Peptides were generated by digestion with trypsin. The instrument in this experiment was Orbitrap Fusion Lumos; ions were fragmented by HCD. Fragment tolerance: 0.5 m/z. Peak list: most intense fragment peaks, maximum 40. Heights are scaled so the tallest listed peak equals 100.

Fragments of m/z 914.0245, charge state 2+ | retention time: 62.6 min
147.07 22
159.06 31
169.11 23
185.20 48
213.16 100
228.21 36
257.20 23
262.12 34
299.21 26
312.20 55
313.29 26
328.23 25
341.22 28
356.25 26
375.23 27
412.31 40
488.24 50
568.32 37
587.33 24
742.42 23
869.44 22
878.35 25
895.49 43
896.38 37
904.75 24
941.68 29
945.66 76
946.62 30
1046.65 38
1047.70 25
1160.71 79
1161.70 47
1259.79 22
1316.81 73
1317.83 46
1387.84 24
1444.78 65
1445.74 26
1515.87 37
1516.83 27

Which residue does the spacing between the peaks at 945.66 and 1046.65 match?
Between the peaks lies a gap of 100.99, matching threonine (T), for which the residue mass is 101.05.

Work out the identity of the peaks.
213.16 → b2
1160.71 → y10
945.66 → y8
1316.81 → y12
1444.78 → y14
312.20 → b3
488.24 → y4
185.20 → a2
1161.70 → y10 isotope
1317.83 → y12 isotope
412.31 → a5
1046.65 → y9
1515.87 → y15
568.32 → b7
262.12 → y2
946.62 → y8 isotope
1516.83 → y15 isotope
375.23 → y3
1445.74 → y14 isotope
1047.70 → y9 isotope
1387.84 → y13
904.75 → precursor-H2O++
587.33 → y5
147.07 → y1
1259.79 → y11

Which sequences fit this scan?
1) VLVAGAGVNTPNFVLLDK: 0.99

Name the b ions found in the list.
b2, b3 and b7.